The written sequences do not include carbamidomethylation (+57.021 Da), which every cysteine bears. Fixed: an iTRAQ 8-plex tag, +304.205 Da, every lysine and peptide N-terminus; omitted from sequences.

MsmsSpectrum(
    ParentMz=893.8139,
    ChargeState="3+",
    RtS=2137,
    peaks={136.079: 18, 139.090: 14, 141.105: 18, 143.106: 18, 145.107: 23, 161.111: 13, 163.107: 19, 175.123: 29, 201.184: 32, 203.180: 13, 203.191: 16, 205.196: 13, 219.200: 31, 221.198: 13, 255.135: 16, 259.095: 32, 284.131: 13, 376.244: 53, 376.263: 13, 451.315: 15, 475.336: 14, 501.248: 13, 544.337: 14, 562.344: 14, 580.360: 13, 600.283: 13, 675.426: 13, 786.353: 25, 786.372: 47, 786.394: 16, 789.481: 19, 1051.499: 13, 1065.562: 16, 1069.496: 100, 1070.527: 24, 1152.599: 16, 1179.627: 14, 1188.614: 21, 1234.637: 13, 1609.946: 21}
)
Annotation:
- b(1), 376.244
- y(3), 501.248
- b(3)-H2O, 544.337
- b(3), 562.344
- b(4), 675.426
- y(6), 786.372
- b(5), 789.481
- y(9)-H2O, 1051.499
- b(7), 1065.562
- y(9), 1069.496
- y(17)(2+), 1152.599
Putative peptide: AVSINEFLKPADGEVYYR
Posterior probability: 90%
PTMs: only the fixed ones
Molecular formula: C109[13C]14H191N29[15N]2O35
Theoretical neutral mass: 2678.4529 Da
Error: -12.3 ppm
Protein: Hyaluronan/mRNA-binding protein domain-containing protein (Ahy_B04g073447, A0A444ZQE9)
Measured neutral mass: 2678.420 Da

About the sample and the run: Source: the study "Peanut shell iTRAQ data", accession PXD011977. The sample derives from Arachis hypogaea. Sample conditions: run type: fraction series; material: shell; extract: high-pH reversed-phase peptide fraction; itraq channels: mixed treatment conditions. enzyme=trypsin. Source instrument: TripleTOF 5600.